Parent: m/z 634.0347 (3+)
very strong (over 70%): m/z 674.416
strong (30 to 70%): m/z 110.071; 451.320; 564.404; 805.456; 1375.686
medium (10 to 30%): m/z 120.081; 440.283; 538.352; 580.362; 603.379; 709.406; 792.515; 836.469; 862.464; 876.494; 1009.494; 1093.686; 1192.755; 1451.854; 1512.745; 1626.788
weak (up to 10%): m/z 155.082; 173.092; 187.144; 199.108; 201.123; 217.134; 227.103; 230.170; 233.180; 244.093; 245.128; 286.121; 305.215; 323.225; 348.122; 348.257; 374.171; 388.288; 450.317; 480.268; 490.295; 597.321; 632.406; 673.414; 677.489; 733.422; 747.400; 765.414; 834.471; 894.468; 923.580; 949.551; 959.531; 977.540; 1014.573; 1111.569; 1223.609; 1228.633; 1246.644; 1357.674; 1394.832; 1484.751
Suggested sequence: (tmtpro)-GAGLAMATMDIIK(tmtpro)
Probability correct: 0.99
Formula: C71[13C]14H148N16[15N]4O23S2; Theoretical neutral mass: 1899.0819 Da; Error: +0.2 ppm; Intensity explained: 48%; Backbone bonds with an ion: 10 of 12; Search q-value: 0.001; From protein: Succinate--CoA ligase [ADP-forming] subunit beta, mitochondrial (Sucla2, A0A8I6A1U8); Peptide ends: one end was not made by the enzyme
Peak labels: 451.320 = y1; 564.404 = y2; 677.489 = y3; 792.515 = y4; 490.295 = b3; 603.379 = b4; 674.416 = b5; 805.456 = b6; 876.494 = b7; 977.540 = b8; 1223.609 = b10; 959.531 = b8-18; 949.551 = a8; 155.082 = int AT-18; 173.092 = int AT; 348.122 = int TMD; 305.215 = intact tag

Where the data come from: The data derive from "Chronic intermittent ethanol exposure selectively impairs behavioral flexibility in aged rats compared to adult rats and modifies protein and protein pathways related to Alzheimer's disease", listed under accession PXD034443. Derived from Rattus norvegicus. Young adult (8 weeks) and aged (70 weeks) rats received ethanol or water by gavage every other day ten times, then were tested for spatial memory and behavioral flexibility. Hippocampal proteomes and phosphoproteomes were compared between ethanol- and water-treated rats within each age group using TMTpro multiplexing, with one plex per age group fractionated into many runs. Sample details: material: hippocampus; time: aged (70 weeks old at start); tmt mix: ethanol gavage and water gavage rats; fraction: 12. The proteins had been digested by trypsin. Spectrometer: Q Exactive HF.